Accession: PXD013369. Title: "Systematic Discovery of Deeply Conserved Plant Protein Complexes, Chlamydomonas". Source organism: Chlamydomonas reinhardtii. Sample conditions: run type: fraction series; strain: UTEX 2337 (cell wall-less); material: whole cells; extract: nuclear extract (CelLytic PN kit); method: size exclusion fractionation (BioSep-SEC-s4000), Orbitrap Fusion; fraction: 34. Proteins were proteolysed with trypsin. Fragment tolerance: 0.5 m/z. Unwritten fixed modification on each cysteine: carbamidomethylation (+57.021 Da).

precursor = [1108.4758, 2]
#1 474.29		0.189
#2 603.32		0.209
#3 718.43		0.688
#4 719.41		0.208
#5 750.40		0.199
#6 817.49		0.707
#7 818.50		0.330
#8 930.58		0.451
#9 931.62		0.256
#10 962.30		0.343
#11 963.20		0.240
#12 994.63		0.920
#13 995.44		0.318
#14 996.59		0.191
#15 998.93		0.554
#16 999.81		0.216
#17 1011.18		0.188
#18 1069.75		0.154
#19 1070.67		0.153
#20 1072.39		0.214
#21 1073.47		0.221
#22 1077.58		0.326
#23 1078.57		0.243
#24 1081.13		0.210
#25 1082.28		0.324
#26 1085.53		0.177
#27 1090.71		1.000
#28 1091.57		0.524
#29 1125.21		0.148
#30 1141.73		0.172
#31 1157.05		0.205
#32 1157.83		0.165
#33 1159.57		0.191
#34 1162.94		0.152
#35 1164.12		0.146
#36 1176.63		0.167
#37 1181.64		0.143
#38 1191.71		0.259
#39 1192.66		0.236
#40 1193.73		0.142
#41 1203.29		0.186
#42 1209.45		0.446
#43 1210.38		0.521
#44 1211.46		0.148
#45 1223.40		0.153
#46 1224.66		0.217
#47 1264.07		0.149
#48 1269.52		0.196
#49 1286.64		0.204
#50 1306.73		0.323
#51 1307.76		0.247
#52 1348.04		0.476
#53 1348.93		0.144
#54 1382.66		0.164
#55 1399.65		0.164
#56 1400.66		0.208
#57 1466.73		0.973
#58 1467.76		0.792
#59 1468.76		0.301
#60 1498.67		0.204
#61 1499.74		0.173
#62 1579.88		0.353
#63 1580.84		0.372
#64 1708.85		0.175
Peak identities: y3+ +WLR = 474.29, y4+ +E = 603.32, y5+ +D = 718.43, y6+ +V = 817.49, y7+ +I = 930.58, y8+ +F = 1077.58, y9+ +N = 1191.71, y10+ +D = 1306.73, y11+ +C = 1466.73, y12+ +I = 1579.88, y13+ +E = 1708.85, b7+ = 750.40, b11+ = 1286.64, b12+ +I = 1399.65, b13+ +V = 1498.67, b11-NH3+ = 1269.52, b12-NH3+ = 1382.66, y5+ isotope = 719.41, y6+ isotope = 818.50, y7+ isotope = 931.62, y8+ isotope = 1078.57, y9+ isotope = 1192.66, y10+ isotope = 1307.76, y11+ isotope = 1467.76, b13+ isotope = 1499.74, y12+ isotope = 1580.84
Peptide matches:
1) GDGDYEICDNFIVDEWLR [99%]
Modifications: only the fixed ones
Explained intensity: 45%
Backbone bonds with an ion: 11 of 17
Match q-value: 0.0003
Protein: malate dehydrogenase (NADP(+)) (NADP-mdh, Q9FNS5)
Organism: Chlamydomonas reinhardtii